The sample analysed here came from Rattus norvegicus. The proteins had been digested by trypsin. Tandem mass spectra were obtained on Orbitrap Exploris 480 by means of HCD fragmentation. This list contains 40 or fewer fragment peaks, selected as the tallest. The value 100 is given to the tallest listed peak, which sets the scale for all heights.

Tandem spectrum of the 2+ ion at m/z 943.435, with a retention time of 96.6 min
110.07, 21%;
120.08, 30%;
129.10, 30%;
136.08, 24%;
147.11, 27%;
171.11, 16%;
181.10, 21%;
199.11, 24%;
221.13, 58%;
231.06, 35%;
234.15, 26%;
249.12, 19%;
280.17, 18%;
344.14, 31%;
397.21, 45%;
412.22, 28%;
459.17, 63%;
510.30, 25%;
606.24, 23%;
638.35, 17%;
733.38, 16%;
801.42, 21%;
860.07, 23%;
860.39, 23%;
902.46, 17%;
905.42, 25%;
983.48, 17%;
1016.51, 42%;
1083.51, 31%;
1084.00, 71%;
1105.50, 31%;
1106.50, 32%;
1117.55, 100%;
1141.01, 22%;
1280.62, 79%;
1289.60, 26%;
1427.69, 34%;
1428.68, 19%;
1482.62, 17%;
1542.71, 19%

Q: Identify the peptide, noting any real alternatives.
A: DDLDFYTNTYQIYSK (0.99)

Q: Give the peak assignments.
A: 120.08 -> imm. F, 129.10 -> y1-18, 136.08 -> imm. Y, 147.11 -> y1, 231.06 -> b2, 234.15 -> y2, 344.14 -> b3, 397.21 -> y3, 459.17 -> b4, 510.30 -> y4, 606.24 -> b5, 638.35 -> y5, 801.42 -> y6, 902.46 -> y7, 1016.51 -> y8, 1117.55 -> y9, 1280.62 -> y10, 1427.69 -> y11, 1542.71 -> y12

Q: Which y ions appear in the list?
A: y1, y2, y3, y4, y5, y6, y7, y8, y9, y10, y11 and y12.